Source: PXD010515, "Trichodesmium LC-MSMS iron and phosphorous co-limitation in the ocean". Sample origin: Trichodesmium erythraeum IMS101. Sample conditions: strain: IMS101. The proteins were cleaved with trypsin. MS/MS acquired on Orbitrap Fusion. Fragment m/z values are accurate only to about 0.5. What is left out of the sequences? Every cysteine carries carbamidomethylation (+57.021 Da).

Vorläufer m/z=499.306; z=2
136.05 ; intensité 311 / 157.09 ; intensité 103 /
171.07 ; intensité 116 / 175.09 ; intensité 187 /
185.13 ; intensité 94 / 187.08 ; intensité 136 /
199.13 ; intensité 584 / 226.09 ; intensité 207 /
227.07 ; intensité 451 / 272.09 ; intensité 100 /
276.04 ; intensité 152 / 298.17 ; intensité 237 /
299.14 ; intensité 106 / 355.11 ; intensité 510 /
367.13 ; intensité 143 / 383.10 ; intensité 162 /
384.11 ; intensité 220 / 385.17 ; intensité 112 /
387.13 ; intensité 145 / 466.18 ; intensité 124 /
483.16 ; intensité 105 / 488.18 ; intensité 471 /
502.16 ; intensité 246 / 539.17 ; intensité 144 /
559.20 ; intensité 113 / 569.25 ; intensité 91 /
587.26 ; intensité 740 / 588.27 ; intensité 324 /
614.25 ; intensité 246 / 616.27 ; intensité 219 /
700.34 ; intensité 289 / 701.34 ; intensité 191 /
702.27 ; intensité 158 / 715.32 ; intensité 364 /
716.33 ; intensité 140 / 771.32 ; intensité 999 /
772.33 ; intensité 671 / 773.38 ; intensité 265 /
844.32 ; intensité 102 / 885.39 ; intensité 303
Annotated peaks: y1 +R = 175.09 | y4 +SPE = 488.18 | y5 +V = 587.26 | y6 +I = 700.34 | y7 +A = 771.32 | b2 +LL = 227.07 | b3 +A = 298.17 | y1-H2O = 157.09 | y3-NH3 = 384.11 | y5-H2O = 569.25 | a2 = 199.13 | y5 13C = 588.27
Possible sequences:
  LLAIVSPER	99%
Calculated mass: 996.5968 Da | Backbone bonds with an ion: 5 of 8 | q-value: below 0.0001 | Species: Trichodesmium erythraeum